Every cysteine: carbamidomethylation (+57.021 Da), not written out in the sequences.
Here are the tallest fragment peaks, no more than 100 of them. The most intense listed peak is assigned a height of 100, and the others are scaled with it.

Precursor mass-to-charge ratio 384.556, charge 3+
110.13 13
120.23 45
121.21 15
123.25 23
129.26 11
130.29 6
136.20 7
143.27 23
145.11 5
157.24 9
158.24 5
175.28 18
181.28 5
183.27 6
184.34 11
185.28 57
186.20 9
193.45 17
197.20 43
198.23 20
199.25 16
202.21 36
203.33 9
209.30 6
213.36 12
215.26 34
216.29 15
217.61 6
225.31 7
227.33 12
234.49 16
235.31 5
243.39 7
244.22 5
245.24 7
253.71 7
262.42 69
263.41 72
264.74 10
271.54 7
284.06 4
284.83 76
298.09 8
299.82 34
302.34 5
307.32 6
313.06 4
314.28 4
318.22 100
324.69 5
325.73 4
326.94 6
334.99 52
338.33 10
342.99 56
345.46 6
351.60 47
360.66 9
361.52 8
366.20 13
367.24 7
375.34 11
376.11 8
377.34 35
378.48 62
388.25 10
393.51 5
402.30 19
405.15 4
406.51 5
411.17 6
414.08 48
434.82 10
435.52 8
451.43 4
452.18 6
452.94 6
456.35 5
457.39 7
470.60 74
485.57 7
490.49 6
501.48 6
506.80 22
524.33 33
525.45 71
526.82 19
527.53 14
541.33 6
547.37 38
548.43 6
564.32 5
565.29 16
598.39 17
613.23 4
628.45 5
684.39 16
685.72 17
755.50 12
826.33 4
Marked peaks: {"110.13": "imm. H", "143.27": "b3(2+)"}
Candidate: GKVLQEVNHK
Est. probability: 0.40

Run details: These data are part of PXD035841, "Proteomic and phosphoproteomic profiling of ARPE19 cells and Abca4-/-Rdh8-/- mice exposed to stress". Organisms in this study: Homo sapiens and Mus musculus. Experimental condition: genotype: Abca4-/-Rdh8-/- double knockout; material: retina. enzyme=trypsin. Fragmentation: HCD; instrument: Orbitrap Fusion Lumos. Fragments were measured at unit resolution, so match them within 0.5 m/z.